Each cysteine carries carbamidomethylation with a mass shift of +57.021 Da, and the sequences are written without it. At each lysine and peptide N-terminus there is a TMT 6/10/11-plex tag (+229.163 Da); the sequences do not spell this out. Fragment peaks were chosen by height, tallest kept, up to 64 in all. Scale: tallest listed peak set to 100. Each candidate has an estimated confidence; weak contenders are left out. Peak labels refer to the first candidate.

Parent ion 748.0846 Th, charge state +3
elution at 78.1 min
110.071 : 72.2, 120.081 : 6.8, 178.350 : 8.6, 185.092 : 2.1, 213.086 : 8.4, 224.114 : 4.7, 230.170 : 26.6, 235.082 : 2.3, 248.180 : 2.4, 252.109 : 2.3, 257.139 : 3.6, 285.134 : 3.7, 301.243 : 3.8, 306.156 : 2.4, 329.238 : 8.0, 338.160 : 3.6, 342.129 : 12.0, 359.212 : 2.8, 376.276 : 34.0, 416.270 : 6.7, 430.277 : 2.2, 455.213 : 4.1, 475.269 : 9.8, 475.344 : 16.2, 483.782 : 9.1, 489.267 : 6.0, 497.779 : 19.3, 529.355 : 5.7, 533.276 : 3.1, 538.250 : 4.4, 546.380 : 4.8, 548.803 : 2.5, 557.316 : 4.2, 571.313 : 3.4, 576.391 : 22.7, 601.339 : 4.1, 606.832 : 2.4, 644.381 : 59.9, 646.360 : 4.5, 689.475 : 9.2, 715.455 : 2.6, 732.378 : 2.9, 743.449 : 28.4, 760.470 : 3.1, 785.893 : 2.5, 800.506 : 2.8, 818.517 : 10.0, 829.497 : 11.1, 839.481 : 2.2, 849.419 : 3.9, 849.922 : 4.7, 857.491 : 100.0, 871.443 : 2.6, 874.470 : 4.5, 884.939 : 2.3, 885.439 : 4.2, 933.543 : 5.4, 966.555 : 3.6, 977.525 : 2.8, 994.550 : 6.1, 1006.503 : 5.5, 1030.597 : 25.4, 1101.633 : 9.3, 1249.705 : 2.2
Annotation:
110.071: imm H
120.081: imm F
185.092: internal PD-CO
213.086: internal PD
224.114: internal NH-CO
230.170: whole tag
252.109: internal NH
257.139: internal HF-CO
285.134: internal HF
301.243: a1
329.238: b1
342.129: internal PDE
376.276: y1
416.270: b2
455.213: internal PDEL
475.344: y2
489.267: b7-NH3(2+)
497.779: b7(2+)
529.355: b3
571.313: b8(2+)
576.391: y3
606.832: b9(2+)
644.381: b4
689.475: y4
715.455: a5
743.449: b5
800.506: y5-H2O
818.517: y5
829.497: a6
839.481: b6-H2O
857.491: b6
933.543: y6
966.555: a7
977.525: b7-NH3
994.550: b7
1030.597: y7
1101.633: y8
Suggested sequence: VSLDVNHFAPDELTVK
P(correct): 0.99
Next best: n/a
Mods: only the fixed ones | Calculated mass: 2241.2411 Da | Mass error: -4.1 ppm | Intensity explained: 83% | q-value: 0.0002 | Observed mass: 2241.232 Da

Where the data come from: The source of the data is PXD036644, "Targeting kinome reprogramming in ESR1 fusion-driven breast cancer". The study's record names Homo sapiens and Mus musculus. The sample: material: patient-derived xenograft tumor; clinical group: ER-positive breast cancer; fraction: 04. Peptides were produced with trypsin as the protease. Acquired on LTQ Orbitrap with HCD.